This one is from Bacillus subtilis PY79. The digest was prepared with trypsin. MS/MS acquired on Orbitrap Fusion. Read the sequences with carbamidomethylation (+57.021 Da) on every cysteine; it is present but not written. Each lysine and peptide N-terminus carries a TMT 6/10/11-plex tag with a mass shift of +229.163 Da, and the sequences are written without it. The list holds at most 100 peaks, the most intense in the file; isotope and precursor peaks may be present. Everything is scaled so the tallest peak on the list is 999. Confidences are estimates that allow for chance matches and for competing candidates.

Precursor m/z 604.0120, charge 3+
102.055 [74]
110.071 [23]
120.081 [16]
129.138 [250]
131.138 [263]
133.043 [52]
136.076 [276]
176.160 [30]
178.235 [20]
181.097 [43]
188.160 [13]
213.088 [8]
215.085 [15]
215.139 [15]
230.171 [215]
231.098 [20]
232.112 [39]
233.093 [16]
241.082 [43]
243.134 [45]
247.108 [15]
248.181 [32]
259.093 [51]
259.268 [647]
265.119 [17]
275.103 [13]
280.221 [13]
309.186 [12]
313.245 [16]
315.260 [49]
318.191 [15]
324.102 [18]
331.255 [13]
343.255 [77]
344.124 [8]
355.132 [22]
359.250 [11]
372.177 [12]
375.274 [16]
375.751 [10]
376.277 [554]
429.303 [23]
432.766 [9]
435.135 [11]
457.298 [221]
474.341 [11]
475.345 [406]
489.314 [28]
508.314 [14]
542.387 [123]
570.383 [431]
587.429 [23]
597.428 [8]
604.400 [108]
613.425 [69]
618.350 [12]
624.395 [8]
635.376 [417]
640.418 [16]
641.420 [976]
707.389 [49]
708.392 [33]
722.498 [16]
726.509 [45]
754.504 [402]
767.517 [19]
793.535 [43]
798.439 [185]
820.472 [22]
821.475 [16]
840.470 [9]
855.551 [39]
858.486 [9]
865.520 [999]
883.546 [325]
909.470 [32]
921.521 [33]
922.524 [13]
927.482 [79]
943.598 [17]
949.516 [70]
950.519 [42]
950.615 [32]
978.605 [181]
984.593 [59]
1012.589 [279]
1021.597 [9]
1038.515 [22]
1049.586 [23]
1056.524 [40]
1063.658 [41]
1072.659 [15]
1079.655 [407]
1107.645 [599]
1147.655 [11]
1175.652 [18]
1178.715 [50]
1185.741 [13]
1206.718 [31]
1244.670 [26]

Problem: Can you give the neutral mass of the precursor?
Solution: Mass (neutral) 1809.014 Da, computed as (m/z − 1.00728) × 3.

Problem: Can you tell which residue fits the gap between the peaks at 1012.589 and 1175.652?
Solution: The spacing comes out at 163.063. That corresponds to tyrosine (Y), residue mass 163.063.

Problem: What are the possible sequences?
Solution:
#1 INLAIEEYCVK (almost certain)

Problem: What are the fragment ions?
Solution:
y1	376.277
y2	475.345
y3	635.376
y3++	318.191
y4	798.439
y5	927.482
y6	1056.524
b1	343.255
b2	457.298
b3	570.383
b4	641.420
b5	754.504
b6	883.546
b7	1012.589
b8	1175.652
y1-NH3	359.250
y3-NH3	618.350
y5-H2O	909.470
y6-H2O	1038.515
b4-NH3	624.395
a1	315.260
a2	429.303
a3	542.387
a4	613.425
a5	726.509
a6	855.551
a7	984.593
a8	1147.655
IE-CO internal	215.139
EE-CO internal	231.098
EE-H2O internal	241.082
IE internal	243.134
EE internal	259.093
YC internal	324.102
IEE internal	372.177
imm. E	102.055
imm. C(cam)	133.043
imm. Y	136.076
intact tag	230.171
reporter	129.138
reporter	131.138

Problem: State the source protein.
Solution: Lipoate-protein ligase LplJ (lplJ, O07608), residues 14 to 24.